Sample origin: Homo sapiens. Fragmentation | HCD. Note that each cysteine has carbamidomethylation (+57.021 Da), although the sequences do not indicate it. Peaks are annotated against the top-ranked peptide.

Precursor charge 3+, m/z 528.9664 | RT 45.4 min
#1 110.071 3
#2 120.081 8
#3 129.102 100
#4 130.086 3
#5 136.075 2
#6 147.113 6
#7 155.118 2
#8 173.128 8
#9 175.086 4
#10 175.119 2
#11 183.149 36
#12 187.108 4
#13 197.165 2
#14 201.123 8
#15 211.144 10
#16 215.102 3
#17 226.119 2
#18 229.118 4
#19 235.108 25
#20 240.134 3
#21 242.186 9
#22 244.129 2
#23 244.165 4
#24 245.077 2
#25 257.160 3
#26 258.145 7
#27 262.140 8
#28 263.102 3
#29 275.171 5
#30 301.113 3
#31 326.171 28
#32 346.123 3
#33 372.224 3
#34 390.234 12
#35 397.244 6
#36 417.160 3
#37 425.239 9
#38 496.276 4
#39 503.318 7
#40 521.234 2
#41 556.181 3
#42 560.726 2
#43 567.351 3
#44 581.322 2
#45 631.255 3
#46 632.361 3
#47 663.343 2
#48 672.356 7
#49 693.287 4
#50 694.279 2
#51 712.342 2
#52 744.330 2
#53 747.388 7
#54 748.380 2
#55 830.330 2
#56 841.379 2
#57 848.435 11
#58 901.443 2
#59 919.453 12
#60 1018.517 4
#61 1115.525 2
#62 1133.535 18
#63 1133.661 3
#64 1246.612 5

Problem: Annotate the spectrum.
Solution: 147.113 -> y(1); 262.140 -> y(2); 390.234 -> y(3); 503.318 -> y(4); 632.361 -> y(5); 747.388 -> y(6); 848.435 -> y(7); 672.356 -> y(12)^2; 242.186 -> b(2); 567.351 -> b(5); 129.102 -> y(1)-H2O; 130.086 -> y(1)-NH3; 244.129 -> y(2)-H2O; 372.224 -> y(3)-H2O; 187.108 -> y(3)-NH3^2; 275.171 -> b(5)-H2O^2

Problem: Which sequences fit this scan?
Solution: LKPIDVATDEIKDK
Estimated confidence: 99%